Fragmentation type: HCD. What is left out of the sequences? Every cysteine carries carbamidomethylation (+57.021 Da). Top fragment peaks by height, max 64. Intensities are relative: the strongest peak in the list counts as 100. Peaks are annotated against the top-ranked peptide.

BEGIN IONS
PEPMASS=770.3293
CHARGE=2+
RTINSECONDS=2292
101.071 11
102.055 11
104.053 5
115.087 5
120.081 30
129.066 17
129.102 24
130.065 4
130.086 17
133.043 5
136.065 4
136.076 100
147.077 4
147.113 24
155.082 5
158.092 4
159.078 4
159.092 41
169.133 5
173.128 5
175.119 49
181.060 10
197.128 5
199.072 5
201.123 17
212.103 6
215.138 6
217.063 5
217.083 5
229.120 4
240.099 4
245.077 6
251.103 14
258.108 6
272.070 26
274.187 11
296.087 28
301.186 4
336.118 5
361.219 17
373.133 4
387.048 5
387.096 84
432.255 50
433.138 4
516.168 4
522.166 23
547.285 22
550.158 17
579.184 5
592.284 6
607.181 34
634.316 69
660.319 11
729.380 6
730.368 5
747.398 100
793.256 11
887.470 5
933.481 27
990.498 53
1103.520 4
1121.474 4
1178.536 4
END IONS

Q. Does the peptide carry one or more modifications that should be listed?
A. Yes, as follows: cyclisation to pyroglutamate on the N-terminus.

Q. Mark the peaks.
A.
175.119 y1
274.187 y2
361.219 y3
432.255 y4
547.285 y5
634.316 y6
747.398 y7
933.481 y8
990.498 y9
272.070 b2
387.096 b3
550.158 b4
607.181 b5
793.256 b6
158.092 y1-NH3
730.368 y7-NH3
522.166 a4
579.184 a5
159.078 int. AS
173.128 int. LS-CO
201.123 int. LS
336.118 int. DYG
101.071 Q immonium
133.043 C(cam) immonium
136.076 Y immonium
159.092 W immonium

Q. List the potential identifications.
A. (-17.03)-QCDYGWLSDASVR, almost certain

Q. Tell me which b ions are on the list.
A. b2, b3, b4, b5 and b6.

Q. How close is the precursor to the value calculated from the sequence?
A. With a calculated m/z of 770.3303, the error comes to -1.3 ppm.

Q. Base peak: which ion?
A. The signal at m/z 136.076 is annotated Y immonium: the immonium ion of tyrosine.